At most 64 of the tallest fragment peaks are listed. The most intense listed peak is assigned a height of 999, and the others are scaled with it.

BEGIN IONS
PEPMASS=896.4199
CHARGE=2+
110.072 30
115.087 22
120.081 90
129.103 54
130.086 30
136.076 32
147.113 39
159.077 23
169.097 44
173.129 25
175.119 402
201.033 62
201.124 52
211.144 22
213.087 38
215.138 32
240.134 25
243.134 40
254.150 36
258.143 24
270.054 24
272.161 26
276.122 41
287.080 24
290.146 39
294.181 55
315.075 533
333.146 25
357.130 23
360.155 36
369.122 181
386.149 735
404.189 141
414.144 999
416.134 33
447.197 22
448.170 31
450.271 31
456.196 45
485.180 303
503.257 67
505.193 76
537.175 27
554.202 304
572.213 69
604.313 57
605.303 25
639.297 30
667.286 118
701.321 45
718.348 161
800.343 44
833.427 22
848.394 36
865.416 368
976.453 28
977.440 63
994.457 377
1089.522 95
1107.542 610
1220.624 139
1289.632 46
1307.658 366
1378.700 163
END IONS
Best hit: C[Pyro-carbamidomethyl]GNVASILEFNTVNDR 75%
Assigned peaks:
* 120.081 = imm F
* 159.077 = internal AS
* 173.129 = internal SI-CO
* 175.119 = y1
* 201.033 = b2
* 201.124 = internal SI
* 215.138 = internal LE-CO
* 240.134 = internal VAS-H2O
* 243.134 = internal LE
* 254.150 = internal ASI-H2O
* 258.143 = internal VAS
* 272.161 = internal ASI
* 287.080 = a3
* 290.146 = y2
* 315.075 = b3
* 386.149 = a4
* 404.189 = y3
* 414.144 = b4
* 485.180 = b5
* 503.257 = y4
* 554.202 = b6-H2O
* 572.213 = b6
* 667.286 = b7-H2O
* 701.321 = y6-NH3
* 718.348 = y6
* 848.394 = y7-NH3
* 865.416 = y7
* 976.453 = y8-H2O
* 977.440 = y8-NH3
* 994.457 = y8
* 1089.522 = y9-H2O
* 1107.542 = y9
* 1220.624 = y10
* 1307.658 = y11
* 1378.700 = y12

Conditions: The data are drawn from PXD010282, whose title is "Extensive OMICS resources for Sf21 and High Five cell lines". Organisms in this study: Spodoptera frugiperda and Trichoplusia ni. Experimental condition: strain: Sf21; material: cells; extract: tryptic peptides, high pH reversed-phase prefractionated; method: MaxQuant Andromeda peak list, HCD FTMS. Proteolysis was carried out with trypsin. These are deconvoluted peaks, so an ion of higher charge, the precursor included, can appear at its 1+ m/z.